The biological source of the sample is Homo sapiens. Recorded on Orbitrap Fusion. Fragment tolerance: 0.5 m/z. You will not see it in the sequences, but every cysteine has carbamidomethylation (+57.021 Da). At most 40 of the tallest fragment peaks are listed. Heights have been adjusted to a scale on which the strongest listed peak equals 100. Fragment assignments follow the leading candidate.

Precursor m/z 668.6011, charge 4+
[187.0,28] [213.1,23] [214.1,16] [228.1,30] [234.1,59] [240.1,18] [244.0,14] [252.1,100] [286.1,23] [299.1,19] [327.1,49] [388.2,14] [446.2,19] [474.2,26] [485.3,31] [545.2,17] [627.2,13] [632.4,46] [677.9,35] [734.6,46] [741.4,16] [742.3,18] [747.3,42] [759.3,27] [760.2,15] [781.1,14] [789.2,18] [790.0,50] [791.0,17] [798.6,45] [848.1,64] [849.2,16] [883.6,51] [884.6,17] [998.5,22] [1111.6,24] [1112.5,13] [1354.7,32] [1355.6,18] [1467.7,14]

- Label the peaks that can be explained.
  252.1 = y2, 388.2 = y3, 485.3 = y4, 632.4 = y5, 747.3 = y6, 998.5 = y8, 1111.6 = y9, 1354.7 = y11, 677.9 = y11²⁺, 1467.7 = y12, 734.6 = y12²⁺, 798.6 = y13²⁺, 848.1 = y14²⁺, 187.0 = b2, 286.1 = b3, 759.3 = b7, 781.1 = b14²⁺, 234.1 = y2-H2O, 627.2 = b6-H2O, 742.3 = b7-NH3, 883.6 = y15²⁺ or y7, 760.2 = b7 13C, 1112.5 = y9 13C, 1355.6 = y11 13C

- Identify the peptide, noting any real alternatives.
  EGVFPDNFAVQINELDK(+8)DFPK(+8)PK(+8), 0.99

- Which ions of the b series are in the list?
  b2, b3, b7 and b14.

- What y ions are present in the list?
  y2, y3, y4, y5, y6, y8, y9, y11, y12, y13 and y14.